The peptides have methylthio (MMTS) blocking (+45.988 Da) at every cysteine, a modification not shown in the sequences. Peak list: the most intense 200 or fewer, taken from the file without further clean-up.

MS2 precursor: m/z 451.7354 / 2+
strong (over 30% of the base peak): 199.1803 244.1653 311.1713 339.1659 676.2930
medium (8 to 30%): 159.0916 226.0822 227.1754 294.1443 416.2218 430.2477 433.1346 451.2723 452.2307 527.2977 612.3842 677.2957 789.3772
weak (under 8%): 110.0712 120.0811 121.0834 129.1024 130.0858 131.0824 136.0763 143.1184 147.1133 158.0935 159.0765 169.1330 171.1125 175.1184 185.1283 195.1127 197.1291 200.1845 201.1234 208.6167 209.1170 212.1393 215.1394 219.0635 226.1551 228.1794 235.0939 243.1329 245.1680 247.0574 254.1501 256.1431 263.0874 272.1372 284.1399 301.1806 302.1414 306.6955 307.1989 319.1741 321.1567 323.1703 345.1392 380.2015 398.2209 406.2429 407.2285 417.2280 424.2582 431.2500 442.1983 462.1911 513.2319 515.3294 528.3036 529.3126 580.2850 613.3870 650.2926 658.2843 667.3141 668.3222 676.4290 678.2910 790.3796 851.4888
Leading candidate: IICPWPK, 0.99
Elemental formula: C43H67N9O8S2; Calculated mass: 901.4554 Da; Error: +0.9 ppm; Bonds covered: 6 of 6; Protein: C4b-binding protein alpha chain (C4bpa, Q63514); Species: Rattus norvegicus; Observed mass: 901.456 Da; Order not fixed by the main ion series: none
Identified fragments: y1-H2O at 129.1024 | y1-NH3 at 130.0858 | y1 at 147.1133 | imm W at 159.0916 | a2 at 199.1803 | a2 M+1 at 200.1845 | y2-H2O at 226.1551 | b2 at 227.1754 | b2 M+1 at 228.1794 | y2 at 244.1653 | y2 M+1 at 245.1680 | y3 at 430.2477 | y3 M+1 at 431.2500 | CPW internal at 433.1346 | y4 at 527.2977 | y4 M+1 at 528.3036 | y5 at 676.2930 | y5 M+1 at 677.2957 | y6 at 789.3772 | y6 M+1 at 790.3796

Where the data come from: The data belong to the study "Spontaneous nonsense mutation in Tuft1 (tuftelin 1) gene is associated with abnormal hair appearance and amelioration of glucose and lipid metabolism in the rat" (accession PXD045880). Sample from Rattus norvegicus. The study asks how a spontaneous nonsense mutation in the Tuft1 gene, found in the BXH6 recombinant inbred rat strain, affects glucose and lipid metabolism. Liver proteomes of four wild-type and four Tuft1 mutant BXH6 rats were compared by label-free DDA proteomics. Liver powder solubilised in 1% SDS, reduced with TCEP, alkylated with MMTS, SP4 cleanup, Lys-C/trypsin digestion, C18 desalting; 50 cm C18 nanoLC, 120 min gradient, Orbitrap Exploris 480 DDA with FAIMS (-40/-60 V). Conditions of this sample: strain: BXH6 recombinant inbred; material: liver; genotype: wild type. The proteins underwent trypsin digestion. Instrument and fragmentation method: Orbitrap Exploris 480, HCD.